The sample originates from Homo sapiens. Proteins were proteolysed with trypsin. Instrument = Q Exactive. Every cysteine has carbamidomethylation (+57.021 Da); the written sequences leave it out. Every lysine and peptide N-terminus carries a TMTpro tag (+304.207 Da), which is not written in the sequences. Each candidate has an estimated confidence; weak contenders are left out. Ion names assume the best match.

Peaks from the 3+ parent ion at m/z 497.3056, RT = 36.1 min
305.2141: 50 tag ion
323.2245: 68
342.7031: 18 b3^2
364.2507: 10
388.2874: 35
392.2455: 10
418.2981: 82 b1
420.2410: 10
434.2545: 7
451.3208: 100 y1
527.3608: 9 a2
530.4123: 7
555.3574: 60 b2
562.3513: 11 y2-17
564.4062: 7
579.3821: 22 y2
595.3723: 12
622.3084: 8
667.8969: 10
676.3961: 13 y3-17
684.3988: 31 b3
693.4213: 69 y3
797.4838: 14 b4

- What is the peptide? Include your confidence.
  1) LHELNQK (99%)